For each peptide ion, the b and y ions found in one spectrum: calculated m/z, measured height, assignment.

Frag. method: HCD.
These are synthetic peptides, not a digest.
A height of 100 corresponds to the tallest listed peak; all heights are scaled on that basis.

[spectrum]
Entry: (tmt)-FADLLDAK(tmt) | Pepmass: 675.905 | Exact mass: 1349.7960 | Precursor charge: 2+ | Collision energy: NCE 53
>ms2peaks
376.276: 15 [y1], 377.239: 43 [b1],
447.313: 33 [y2], 448.276: 17 [b2],
563.303: 100 [b3], 675.424: 3 [y4],
676.387: 9 [b4], 788.508: 2 [y5],
789.471: 2 [b5], 904.498: 4 [b6]

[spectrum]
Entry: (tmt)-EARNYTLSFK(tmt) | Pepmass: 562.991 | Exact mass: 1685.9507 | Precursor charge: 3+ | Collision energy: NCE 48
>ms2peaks
262.176: 3 [y2++], 293.679: 42 [b3++],
350.701: 19 [b4++], 359.213: 69 [b1],
376.276: 100 [y1], 430.250: 46 [b2],
432.232: 12 [b5++], 482.756: 15 [b6++],
523.344: 52 [y2], 539.298: 8 [b7++],
582.814: 5 [b8++], 586.351: 13 [b3],
610.376: 75 [y3], 664.880: 3 [y9++],
700.394: 5 [b4], 723.460: 23 [y4],
824.508: 10 [y5], 964.505: 3 [b6]

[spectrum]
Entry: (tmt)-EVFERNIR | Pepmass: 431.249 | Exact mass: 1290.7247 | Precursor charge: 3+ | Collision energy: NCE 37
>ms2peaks
175.119: 74 [y1], 279.677: 32 [y4++],
288.203: 15 [y2], 344.198: 5 [y5++],
359.213: 86 [b1], 402.246: 35 [y3],
417.733: 10 [y6++], 445.750: 37 [b5++],
458.281: 100 [b2], 467.267: 42 [y7++],
502.772: 40 [b6++], 558.347: 2 [y4],
605.350: 38 [b3], 687.390: 2 [y5],
734.392: 16 [b4], 834.458: 1 [y6]

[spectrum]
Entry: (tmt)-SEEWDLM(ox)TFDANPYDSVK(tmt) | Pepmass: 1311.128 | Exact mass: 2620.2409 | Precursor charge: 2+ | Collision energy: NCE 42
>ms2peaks
317.202: 20 [b1], 376.276: 59 [y1],
446.245: 36 [b2], 475.344: 15 [y2],
562.376: 56 [y3], 575.287: 53 [b3],
677.403: 13 [y4], 761.367: 15 [b4],
840.466: 3 [y5], 876.394: 100 [b5],
937.519: 26 [y6], 989.478: 19 [b6],
1051.562: 2 [y7], 1122.599: 4 [y8]

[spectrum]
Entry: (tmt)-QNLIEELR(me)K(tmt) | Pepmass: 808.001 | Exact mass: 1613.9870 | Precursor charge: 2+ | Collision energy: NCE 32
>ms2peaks
358.229: 91 [b1], 376.276: 88 [y1],
394.763: 10 [y4++], 472.272: 55 [b2],
546.393: 6 [y2], 572.369: 6 [y7++],
585.356: 63 [b3], 620.367: 20 [b8++],
659.477: 100 [y3], 698.440: 49 [b4],
788.519: 33 [y4], 827.482: 47 [b5],
917.562: 30 [y5], 956.525: 60 [b6],
1030.646: 33 [y6], 1069.609: 14 [b7],
1143.730: 14 [y7], 1239.726: 11 [b8],
1257.773: 50 [y8]

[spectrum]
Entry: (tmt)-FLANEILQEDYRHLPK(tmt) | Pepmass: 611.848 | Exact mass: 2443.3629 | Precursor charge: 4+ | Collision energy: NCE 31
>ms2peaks
237.168: 8 [y2++], 293.710: 2 [y3++],
348.217: 1 [y6+++], 376.276: 14 [y1],
377.239: 2 [b1], 440.290: 1 [y5++],
472.260: 2 [y9+++], 473.328: 53 [y2],
490.323: 13 [b2], 509.954: 8 [y10+++],
521.822: 23 [y6++], 547.649: 4 [y11+++],
561.360: 14 [b3], 579.335: 13 [y7++],
620.326: 8 [b13+++], 643.856: 30 [y8++],
658.021: 5 [b14+++], 675.403: 29 [b4],
707.886: 70 [y9++], 764.428: 100 [y10++],
804.445: 71 [b5], 820.970: 15 [y11++],
861.457: 8 [b12++], 885.491: 4 [y12++],
917.529: 31 [b6], 929.986: 19 [b13++],
986.528: 3 [b14++], 1030.613: 6 [b7],
1402.742: 1 [b10]

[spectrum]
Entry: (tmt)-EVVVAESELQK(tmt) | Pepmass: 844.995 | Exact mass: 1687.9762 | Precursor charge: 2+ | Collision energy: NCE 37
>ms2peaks
359.213: 99 [b1], 376.276: 55 [y1],
458.281: 97 [b2], 504.334: 35 [y2],
557.350: 100 [b3], 617.418: 30 [y3],
656.418: 58 [b4], 727.455: 32 [b5],
746.461: 11 [y4], 833.493: 28 [y5],
856.498: 25 [b6], 943.530: 12 [b7],
962.536: 18 [y6], 1033.573: 35 [y7],
1072.572: 19 [b8], 1132.641: 25 [y8],
1185.656: 9 [b9], 1231.710: 15 [y9],
1313.715: 5 [b10], 1330.778: 8 [y10]

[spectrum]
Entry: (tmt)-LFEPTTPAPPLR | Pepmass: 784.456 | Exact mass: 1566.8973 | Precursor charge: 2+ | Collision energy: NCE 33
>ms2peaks
175.119: 32 [y1], 343.254: 78 [b1],
385.256: 3 [y3], 475.277: 1 [y9++],
482.309: 25 [y4], 490.323: 41 [b2],
553.346: 1 [y5], 619.365: 100 [b3],
650.398: 24 [y6], 716.418: 4 [b4],
751.446: 9 [y7], 817.466: 10 [b5],
852.494: 5 [y8], 918.513: 19 [b6],
949.547: 89 [y9], 1078.589: 19 [y10],
1086.603: 27 [b8], 1225.658: 38 [y11],
1393.793: 5 [b11]

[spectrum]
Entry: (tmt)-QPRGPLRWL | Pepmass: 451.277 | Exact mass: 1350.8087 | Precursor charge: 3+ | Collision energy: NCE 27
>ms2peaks
132.102: 22 [y1], 306.195: 100 [b3++],
318.181: 20 [y2], 334.706: 28 [b4++],
342.713: 35 [y5++], 358.229: 78 [b1],
371.224: 13 [y6++], 439.774: 35 [b6++],
474.282: 13 [y3], 497.801: 24 [y8++],
517.825: 30 [b7++], 587.366: 13 [y4],
684.419: 31 [y5], 741.441: 67 [y6]

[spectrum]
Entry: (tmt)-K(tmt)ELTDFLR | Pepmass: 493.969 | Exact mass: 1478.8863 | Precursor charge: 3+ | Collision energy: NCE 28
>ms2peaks
175.119: 27 [y1], 294.218: 3 [b1++],
358.739: 14 [b2++], 415.281: 4 [b3++],
435.271: 39 [y3], 465.805: 4 [b4++],
523.318: 100 [b5++], 550.298: 2 [y4],
596.853: 28 [b6++], 651.346: 3 [y5],
653.395: 16 [b7++], 764.430: 3 [y6],
893.473: 2 [y7]

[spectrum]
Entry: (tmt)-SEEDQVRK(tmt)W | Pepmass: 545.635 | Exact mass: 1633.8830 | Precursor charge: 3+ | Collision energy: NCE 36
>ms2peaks
205.097: 4 [y1], 317.202: 5 [b1],
359.732: 3 [y3++], 409.266: 3 [y4++],
446.245: 18 [b2], 473.295: 93 [y5++],
530.809: 16 [y6++], 537.275: 8 [b7++],
562.355: 35 [y2], 575.287: 25 [b3],
595.330: 11 [y7++], 659.851: 5 [y8++],
690.314: 100 [b4], 818.373: 26 [b5],
917.441: 7 [b6], 1073.542: 3 [b7]